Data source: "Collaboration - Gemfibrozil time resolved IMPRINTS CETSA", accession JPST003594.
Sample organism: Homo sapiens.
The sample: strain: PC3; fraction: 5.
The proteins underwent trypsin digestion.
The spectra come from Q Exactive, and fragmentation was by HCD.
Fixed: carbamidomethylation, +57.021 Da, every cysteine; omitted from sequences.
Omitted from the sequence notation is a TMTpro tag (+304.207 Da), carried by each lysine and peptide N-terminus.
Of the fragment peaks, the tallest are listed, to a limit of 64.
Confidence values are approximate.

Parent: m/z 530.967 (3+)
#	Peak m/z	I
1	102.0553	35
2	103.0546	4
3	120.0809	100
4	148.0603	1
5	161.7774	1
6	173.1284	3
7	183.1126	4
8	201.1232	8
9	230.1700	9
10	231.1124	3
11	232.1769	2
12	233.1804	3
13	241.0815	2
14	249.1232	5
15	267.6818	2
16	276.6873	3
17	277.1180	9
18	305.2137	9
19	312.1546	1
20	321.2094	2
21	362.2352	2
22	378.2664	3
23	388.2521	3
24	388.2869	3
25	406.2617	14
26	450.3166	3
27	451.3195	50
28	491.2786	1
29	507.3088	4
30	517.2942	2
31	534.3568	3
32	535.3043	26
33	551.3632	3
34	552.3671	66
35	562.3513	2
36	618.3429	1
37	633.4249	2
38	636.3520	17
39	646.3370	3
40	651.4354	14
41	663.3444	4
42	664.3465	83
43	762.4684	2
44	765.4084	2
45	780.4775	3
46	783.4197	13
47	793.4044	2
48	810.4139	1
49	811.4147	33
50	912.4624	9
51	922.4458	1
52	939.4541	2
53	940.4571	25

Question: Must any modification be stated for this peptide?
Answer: The answer is no.

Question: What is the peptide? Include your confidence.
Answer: TEEFEVTK
Confidence: near certain, 99%

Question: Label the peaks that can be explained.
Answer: y1 at 451.3195 | y2 at 552.3671 | y2^2 at 276.6873 | y3 at 651.4354 | y4 at 780.4775 | b1 at 406.2617 | b2 at 535.3043 | b3 at 664.3465 | b4 at 811.4147 | b5 at 940.4571 | y2-H2O at 534.3568 | y2-H2O^2 at 267.6818 | y3-H2O at 633.4249 | y4-H2O at 762.4684 | b2-H2O at 517.2942 | b3-H2O at 646.3370 | b4-H2O at 793.4044 | b5-H2O at 922.4458 | a1 at 378.2664 | a2 at 507.3088 | a3 at 636.3520 | a4 at 783.4197 | a5 at 912.4624 | int VT-CO at 173.1284 | int VT-H2O at 183.1126 | int VT at 201.1232 | int EF-CO at 249.1232 | int EF at 277.1180 | imm. E at 102.0553 | imm. F at 120.0809 | intact tag at 305.2137